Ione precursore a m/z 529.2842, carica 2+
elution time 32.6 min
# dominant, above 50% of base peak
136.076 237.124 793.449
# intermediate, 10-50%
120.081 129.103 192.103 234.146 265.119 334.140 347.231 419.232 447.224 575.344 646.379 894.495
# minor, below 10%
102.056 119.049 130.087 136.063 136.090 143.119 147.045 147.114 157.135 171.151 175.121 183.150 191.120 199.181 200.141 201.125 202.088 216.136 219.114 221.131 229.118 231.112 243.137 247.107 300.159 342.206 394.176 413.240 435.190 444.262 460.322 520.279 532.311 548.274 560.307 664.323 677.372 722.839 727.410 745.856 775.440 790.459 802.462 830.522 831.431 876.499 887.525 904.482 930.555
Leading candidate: YTFADIISK (high)
Modified residues: none
Chemical formula: C50H76N10O15
Monoisotopic mass: 1056.5492 Da
Precursor mass error: +4.4 ppm
Share of listed intensity explained: 75%
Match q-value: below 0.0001
Neutral mass: 1056.554 Da
Residues the ladder does not order: none
Fragment annotation: 120.081 [imm(F)], 129.103 [y1-H2O], 130.087 [y1-NH3], 136.076 [imm(Y)], 147.114 [y1], 191.120 [internal-FA-CO], 201.125 [internal-IS], 216.136 [y2-H2O], 219.114 [internal-FA], 229.118 [internal-DI], 234.146 [y2], 237.124 [a2], 247.107 [b2-H2O], 265.119 [b2], 300.159 [internal-ADI], 334.140 [internal-FAD], 342.206 [internal-DII], 347.231 [y3], 394.176 [b3-H2O], 413.240 [internal-ADII], 435.190 [internal-TFAD], 447.224 [internal-FADI], 460.322 [y4], 520.279 [parent-H2O 2+], 575.344 [y5], 646.379 [y6], 775.440 [y7-H2O], 793.449 [y7], 894.495 [y8]

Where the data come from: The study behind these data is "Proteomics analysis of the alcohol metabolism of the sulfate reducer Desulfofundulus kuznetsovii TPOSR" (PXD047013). Organism(s): Desulfofundulus sp. TPOSR. Sample details: strain: TPOSR (DSM 110707); genome: GCF_011393055.1; material: cells; treatment: lactate (20 mM) as electron donor; time: mid-exponential phase. Protease for the digest: trypsin. Acquisition: HCD on Orbitrap Exploris 480.